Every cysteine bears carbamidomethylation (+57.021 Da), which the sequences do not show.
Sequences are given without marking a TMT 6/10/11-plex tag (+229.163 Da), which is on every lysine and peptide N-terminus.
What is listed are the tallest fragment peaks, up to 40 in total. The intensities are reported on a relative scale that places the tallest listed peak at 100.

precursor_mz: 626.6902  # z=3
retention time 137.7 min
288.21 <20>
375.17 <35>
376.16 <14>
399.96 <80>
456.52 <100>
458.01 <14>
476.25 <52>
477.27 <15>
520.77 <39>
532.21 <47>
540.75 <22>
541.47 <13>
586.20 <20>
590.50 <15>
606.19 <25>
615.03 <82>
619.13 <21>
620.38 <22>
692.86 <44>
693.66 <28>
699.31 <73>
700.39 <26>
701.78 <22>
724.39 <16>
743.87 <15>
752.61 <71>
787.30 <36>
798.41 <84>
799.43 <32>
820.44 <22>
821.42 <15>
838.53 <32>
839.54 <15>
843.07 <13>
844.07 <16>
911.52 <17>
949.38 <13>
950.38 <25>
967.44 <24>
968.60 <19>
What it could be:
1. EVAGIVLENTFTSLR 0.99
PTMs: only the fixed ones | Chemical formula: C81[13C]4H141N20[15N]O26 | Theoretical neutral mass: 1877.0461 Da | Error: +1.4 ppm | Matched intensity: 64% | Backbone bonds with an ion: 9 of 14 | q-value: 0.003 | Organism: Paratrimastix pyriformis | Neutral mass: 1877.049 Da | Specificity: one end was not made by the enzyme
Peak annotations:
288.21 <20> [y2]
375.17 <35> [y3]
376.16 <14> [?]
399.96 <80> [?]
456.52 <100> [b7^2]
458.01 <14> [?]
476.25 <52> [y4]
477.27 <15> [y4 isotope]
520.77 <39> [b8^2]
532.21 <47> [?]
540.75 <22> [y9^2]
541.47 <13> [?]
586.20 <20> [b4]
590.50 <15> [y10^2]
606.19 <25> [?]
615.03 <82> [?]
619.13 <21> [?]
620.38 <22> [?]
692.86 <44> [b11-H2O^2]
693.66 <28> [?]
699.31 <73> [b5]
700.39 <26> [b5 isotope]
701.78 <22> [b11^2 or y13-H2O^2]
724.39 <16> [y6]
743.87 <15> [?]
752.61 <71> [b12^2]
787.30 <36> [?]
798.41 <84> [b6]
799.43 <32> [b6 isotope]
820.44 <22> [?]
821.42 <15> [?]
838.53 <32> [y7]
839.54 <15> [y7 isotope]
843.07 <13> [?]
844.07 <16> [?]
911.52 <17> [b7]
949.38 <13> [y8-H2O]
950.38 <25> [y8-NH3]
967.44 <24> [y8]
968.60 <19> [y8 isotope]

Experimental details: Sample source (organism): Paratrimastix pyriformis. Enzyme: trypsin. Recorded with CID fragmentation (instrument: Orbitrap Fusion). Fragment masses are of low resolution, good to about 0.5 m/z.